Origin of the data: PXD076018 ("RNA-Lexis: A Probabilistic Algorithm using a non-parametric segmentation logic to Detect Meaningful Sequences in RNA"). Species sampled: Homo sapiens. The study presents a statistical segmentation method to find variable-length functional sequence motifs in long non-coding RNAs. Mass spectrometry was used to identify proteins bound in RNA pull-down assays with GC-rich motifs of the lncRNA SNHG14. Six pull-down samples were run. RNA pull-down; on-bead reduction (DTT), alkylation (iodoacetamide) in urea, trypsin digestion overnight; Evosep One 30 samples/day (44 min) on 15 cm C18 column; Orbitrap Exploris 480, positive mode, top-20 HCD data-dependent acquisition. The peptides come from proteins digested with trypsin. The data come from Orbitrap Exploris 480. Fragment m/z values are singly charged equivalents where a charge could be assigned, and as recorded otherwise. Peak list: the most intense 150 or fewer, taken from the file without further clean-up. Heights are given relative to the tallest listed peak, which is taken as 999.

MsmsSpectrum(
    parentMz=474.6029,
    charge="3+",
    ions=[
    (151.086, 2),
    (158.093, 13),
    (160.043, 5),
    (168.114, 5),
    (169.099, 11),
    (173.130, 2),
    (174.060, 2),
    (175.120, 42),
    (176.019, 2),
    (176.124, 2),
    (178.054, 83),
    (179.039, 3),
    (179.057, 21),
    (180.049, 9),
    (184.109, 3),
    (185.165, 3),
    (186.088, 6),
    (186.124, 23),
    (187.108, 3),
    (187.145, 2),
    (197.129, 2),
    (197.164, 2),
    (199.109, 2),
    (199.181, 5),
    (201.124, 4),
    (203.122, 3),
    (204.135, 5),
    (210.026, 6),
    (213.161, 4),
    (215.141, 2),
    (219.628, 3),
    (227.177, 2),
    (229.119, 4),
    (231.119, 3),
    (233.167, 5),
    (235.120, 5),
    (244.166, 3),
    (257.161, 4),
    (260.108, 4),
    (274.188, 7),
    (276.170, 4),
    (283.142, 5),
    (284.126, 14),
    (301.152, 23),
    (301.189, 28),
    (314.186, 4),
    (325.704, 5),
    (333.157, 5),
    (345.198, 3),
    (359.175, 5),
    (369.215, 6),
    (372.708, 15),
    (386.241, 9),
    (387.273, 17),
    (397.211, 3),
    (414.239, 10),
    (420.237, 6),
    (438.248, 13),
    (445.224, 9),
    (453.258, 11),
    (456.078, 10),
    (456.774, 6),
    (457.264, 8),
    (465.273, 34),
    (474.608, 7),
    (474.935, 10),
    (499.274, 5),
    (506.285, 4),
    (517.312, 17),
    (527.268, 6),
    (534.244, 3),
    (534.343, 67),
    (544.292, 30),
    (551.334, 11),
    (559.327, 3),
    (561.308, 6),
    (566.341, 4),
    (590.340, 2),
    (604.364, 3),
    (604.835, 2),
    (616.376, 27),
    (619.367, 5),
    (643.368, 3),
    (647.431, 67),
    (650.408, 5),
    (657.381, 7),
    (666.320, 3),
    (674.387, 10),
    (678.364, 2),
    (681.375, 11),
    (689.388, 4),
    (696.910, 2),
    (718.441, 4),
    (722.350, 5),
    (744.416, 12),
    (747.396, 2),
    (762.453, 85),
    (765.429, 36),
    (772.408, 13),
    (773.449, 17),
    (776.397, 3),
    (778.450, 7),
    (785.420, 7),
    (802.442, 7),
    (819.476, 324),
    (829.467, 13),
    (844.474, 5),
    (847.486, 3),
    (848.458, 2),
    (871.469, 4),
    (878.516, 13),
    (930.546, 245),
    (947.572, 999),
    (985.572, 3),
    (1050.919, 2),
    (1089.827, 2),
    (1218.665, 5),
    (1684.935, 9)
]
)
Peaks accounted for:
- y2, 204.135
- y3, 301.189
- y4, 438.248
- y4 2+, 219.628
- y5, 551.334
- y5 2+, 276.170
- y6, 650.408
- y6 2+, 325.704
- y7, 765.429
- y8, 878.516
- b2, 314.186
- b3, 445.224
- b4, 544.292
- b5, 657.381
- b6, 772.408
- b7, 871.469
- b9 2+, 561.308
- b10, 1218.665
- y2-H2O, 186.124
- y2-NH3, 187.108
- y4-H2O, 420.237
- b4-NH3, 527.268
- a6, 744.416
- precursor 3+, 474.608
Putative peptide: K(+57.02)QMVIDVLHPGK, outside chance, 20%; or (+57.02)-KQMVIDVLHPGK, outside chance, 15%; or another sequence or form, favoured, 65%
Observed mass: 1420.787 Da